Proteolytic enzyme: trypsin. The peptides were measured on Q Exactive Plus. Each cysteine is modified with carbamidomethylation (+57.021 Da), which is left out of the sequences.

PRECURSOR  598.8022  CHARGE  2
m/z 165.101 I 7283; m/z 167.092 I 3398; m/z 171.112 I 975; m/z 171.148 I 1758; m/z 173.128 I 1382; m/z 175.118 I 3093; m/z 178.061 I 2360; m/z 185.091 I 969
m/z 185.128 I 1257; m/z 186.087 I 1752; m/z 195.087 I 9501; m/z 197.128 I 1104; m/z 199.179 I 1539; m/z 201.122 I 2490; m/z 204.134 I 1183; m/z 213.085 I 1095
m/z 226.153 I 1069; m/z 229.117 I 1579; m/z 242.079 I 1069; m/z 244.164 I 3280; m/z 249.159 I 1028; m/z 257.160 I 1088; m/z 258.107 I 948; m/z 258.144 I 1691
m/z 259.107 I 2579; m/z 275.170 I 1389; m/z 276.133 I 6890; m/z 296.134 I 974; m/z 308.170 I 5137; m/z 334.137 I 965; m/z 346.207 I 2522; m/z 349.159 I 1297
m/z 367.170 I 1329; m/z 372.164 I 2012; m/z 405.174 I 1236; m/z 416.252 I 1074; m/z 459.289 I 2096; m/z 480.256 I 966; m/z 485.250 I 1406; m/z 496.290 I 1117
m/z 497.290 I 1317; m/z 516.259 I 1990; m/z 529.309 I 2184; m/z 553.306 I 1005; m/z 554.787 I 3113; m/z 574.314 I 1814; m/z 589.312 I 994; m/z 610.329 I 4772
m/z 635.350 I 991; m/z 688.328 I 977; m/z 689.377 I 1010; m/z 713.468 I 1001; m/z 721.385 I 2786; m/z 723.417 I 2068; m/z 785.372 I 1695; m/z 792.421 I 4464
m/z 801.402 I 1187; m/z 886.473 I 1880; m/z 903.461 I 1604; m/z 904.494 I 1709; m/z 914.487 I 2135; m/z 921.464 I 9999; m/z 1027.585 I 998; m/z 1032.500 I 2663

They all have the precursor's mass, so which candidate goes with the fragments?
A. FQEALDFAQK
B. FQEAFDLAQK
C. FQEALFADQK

B, namely FQEAFDLAQK. A count of matched b and y ions gives 7 for A, 9 for B and 6 for C.

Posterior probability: 0.99
Assigned peaks: [(257.160, "y2-H2O"), (258.144, "y2-NH3"), (259.107, "b2-NH3"), (275.170, "y2"), (276.133, "b2"), (334.137, "internal AFD"), (346.207, "y3"), (405.174, "b3"), (459.289, "y4"), (516.259, "y9-H2O++"), (574.314, "y5"), (721.385, "y6"), (792.421, "y7"), (903.461, "y8-H2O"), (921.464, "y8"), (1032.500, "y9-NH3")]